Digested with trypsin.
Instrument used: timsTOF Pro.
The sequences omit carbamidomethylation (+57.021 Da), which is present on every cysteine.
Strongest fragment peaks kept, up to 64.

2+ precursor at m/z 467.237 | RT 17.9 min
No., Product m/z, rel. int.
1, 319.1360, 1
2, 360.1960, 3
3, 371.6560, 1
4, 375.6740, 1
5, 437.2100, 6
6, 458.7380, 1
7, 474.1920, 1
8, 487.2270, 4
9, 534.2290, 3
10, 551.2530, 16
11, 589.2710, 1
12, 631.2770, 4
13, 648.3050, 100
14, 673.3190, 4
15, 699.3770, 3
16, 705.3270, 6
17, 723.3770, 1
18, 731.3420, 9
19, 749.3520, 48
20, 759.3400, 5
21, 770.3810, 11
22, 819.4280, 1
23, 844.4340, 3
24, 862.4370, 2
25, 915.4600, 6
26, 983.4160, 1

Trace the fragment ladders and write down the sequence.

The precursor ion (m/z 467.237, charge 2+) has a neutral mass of 932.459 Da.

Take water plus a proton (19.018) as the start and read the y series from the C-terminus:
y(n) 437.2100: +418.1922 = an unread stretch
y(n) 551.2530: +114.0430 = N
y(n) 648.3050: +97.0520 = P
y(n) 749.3520: +101.0470 = T
y(n) 862.4370: +113.0850 = L/I
Between the last y ion and the whole peptide (MH+): 71.03 = A

From these steps alone: ALTPN{418.1922}. Leu and Ile weigh the same, so both are written L.

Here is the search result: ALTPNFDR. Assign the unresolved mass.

418.1922 Da is FDR, whose residues add up to 418.196.
Its calculated mass is 932.472 Da, and the precursor gives 932.459.

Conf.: almost certain
Interpreted peaks:
648.3050: y5
749.3520: y6
551.2530: y4
731.3420: y6-H2O
437.2100: y3
631.2770: y5-NH3
534.2290: y4-NH3
862.4370: y7
474.1920: internal PNFD